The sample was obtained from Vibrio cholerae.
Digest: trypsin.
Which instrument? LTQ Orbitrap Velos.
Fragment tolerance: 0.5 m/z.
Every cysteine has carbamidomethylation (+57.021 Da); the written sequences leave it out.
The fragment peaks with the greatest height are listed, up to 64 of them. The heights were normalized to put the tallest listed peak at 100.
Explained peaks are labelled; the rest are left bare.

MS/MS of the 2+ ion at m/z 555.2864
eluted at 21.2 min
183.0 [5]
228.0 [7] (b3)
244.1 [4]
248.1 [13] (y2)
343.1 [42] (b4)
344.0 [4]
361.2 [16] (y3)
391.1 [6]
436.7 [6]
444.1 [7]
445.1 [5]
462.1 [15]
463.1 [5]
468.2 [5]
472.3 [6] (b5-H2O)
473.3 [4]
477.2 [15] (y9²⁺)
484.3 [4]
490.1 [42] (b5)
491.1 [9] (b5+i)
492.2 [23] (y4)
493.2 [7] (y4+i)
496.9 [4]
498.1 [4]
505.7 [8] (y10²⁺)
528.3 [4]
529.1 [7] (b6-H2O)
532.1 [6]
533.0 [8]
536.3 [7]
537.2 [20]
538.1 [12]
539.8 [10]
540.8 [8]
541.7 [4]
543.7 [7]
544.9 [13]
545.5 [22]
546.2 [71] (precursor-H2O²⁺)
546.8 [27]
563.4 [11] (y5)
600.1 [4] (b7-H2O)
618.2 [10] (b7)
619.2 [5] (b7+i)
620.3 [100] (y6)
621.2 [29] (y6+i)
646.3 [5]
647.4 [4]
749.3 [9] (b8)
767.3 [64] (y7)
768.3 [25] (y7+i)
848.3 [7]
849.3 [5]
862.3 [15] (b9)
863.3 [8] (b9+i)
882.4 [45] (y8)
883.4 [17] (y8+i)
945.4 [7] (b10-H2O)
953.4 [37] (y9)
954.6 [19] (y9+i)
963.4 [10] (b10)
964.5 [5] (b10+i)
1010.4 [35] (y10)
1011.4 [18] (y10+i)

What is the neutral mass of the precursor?
M = (m/z − 1.00728) × 2 = 1108.558 Da.

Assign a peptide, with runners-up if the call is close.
{"VGADFGAMLTK": "99%"}

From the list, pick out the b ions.
b3, b4, b5, b7, b8, b9 and b10.

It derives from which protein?
Possible flagellar protein; ORF2 (O30665), residues 29 to 39 (other genes whose proteins hold it: 1).

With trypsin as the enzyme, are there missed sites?
It has none.

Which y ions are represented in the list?
y2, y3, y4, y5, y6, y7, y8, y9 and y10.